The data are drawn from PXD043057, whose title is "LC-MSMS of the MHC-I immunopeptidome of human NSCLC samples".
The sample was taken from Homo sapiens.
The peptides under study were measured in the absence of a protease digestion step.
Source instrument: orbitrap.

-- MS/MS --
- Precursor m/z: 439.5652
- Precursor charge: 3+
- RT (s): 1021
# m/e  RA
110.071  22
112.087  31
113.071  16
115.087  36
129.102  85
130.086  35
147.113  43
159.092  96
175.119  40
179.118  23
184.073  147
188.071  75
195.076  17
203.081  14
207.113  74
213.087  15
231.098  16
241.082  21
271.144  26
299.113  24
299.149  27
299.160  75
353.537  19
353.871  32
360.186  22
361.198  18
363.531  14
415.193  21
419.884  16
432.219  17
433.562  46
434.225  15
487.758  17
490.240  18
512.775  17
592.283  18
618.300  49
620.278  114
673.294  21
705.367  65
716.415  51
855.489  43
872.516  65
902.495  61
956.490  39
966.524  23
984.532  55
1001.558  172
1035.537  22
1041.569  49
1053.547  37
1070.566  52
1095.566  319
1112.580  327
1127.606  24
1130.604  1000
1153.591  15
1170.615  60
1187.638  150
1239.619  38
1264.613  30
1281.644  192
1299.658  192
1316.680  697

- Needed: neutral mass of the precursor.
  Mass (neutral) 1315.674 Da, computed as (m/z − 1.00728) × 3.

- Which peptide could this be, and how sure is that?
  - EERKRQERW, 0.99

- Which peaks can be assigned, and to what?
  imm R-NH3 (112.087), imm W (159.092), a2 (231.098), b2-H2O (241.082), y7(3+) (353.537), y2 (361.198), b3 (415.193), p-H2O(3+) (433.562), y3 (490.240), y4 (618.300), y6 (902.495), b7 (956.490), y7-NH3 (1041.569), b8-NH3 (1095.566), y8-NH3 (1170.615), y8 (1187.638), p (1316.680)